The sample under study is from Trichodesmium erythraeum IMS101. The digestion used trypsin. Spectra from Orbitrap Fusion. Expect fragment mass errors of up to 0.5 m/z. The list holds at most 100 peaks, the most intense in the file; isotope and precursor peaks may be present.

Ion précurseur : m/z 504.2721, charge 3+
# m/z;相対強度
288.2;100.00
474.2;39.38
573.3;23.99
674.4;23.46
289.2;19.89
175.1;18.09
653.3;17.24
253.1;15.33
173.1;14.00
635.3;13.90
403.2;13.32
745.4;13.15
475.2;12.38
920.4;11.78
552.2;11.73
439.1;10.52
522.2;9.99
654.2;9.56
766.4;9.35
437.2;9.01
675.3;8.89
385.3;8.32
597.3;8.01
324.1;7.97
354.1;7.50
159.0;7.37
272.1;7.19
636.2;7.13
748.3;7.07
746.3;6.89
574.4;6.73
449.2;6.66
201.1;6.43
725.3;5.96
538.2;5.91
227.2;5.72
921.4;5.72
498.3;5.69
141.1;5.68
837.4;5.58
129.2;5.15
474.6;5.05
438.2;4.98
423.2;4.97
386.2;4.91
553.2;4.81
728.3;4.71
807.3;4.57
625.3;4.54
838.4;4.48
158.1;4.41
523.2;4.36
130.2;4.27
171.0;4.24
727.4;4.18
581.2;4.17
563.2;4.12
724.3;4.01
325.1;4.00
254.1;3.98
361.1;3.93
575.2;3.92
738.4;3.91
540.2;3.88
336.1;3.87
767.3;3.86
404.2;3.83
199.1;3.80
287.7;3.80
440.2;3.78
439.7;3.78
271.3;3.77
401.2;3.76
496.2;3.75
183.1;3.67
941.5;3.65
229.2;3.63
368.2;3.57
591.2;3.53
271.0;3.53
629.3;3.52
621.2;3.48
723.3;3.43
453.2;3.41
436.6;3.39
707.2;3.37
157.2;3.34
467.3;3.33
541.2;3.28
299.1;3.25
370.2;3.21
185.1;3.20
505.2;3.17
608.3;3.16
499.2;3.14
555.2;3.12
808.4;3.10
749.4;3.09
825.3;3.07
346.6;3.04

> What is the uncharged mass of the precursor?
1509.794 Da, the result of (m/z minus 1.00728) times 3.

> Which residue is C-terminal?
R (arginine).

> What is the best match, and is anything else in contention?
IWHDTIATVADLR (99%)

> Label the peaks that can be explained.
mz,ion
159.0,Imm-W
175.1,y1
272.1,a2
288.2,y2
385.3,y3-H2O
403.2,y3
404.2,y3 iso1
437.2,b3
474.2,y4
552.2,b4
553.2,b4 iso1
573.3,y5
574.4,y5 iso1
597.3,y11-H2O++
635.3,b5-H2O
636.2,b5-H2O iso1
653.3,b5
654.2,b5 iso1
674.4,y6
675.3,y6 iso1
745.4,y7
746.3,y7 iso1
766.4,b6
767.3,b6 iso1
837.4,b7
920.4,b8-H2O
921.4,b8-H2O iso1

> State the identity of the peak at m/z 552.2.
Peak m/z 552.2 -> b4: the first 4 residues (IWHD), charge 1+.

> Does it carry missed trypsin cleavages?
Zero.

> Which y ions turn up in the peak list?
y1, y2, y3, y4, y5, y6 and y7.

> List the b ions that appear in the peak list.
b3, b4, b5, b6 and b7.